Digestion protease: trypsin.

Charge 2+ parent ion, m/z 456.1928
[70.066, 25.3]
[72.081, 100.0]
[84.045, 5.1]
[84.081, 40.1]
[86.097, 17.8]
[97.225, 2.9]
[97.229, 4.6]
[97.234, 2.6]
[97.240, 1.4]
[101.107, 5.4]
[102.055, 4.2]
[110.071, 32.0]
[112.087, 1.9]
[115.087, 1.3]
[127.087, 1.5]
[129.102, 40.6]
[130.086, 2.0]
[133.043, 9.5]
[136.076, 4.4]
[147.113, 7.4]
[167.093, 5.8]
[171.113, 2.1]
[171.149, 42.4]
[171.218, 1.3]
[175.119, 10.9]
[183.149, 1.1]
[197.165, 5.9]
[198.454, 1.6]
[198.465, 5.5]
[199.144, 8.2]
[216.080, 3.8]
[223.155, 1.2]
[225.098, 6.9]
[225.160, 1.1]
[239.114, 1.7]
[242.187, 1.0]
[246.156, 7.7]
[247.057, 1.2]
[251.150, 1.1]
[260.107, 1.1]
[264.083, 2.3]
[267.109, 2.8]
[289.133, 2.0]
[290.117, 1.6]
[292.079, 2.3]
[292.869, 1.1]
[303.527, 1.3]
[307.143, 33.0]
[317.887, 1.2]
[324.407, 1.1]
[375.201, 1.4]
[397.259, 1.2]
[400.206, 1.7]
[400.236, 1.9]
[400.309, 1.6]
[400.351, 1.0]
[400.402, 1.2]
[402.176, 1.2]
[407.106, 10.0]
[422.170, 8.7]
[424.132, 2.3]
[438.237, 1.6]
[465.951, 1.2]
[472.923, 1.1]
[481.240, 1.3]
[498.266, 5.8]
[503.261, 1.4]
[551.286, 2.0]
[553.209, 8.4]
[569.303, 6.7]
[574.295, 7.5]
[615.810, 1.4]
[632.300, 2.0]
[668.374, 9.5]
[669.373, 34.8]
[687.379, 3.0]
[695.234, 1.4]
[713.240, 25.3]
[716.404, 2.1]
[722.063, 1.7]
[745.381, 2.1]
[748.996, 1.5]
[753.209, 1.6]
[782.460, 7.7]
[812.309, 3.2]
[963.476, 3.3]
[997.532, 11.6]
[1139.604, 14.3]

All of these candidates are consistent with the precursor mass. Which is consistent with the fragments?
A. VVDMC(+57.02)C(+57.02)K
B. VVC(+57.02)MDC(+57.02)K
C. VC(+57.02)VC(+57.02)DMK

Pick B, VVC(+57.02)MDC(+57.02)K.

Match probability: 0.99
Explained peaks: 72.08 = imm V, 171.15 = a2, 129.10 = y1-H2O, 84.08 = imm K-NH3, 307.14 = y2, 713.24 = y5, 407.11 = C(+57.02)MD internal, 133.04 = imm C(cam), 422.17 = y3, 553.21 = y4, 199.14 = b2, 147.11 = y1, 101.11 = imm K, 812.31 = y6, 289.13 = y2-H2O, 130.09 = y1-NH3, 290.12 = y2-NH3, 695.23 = y5-H2O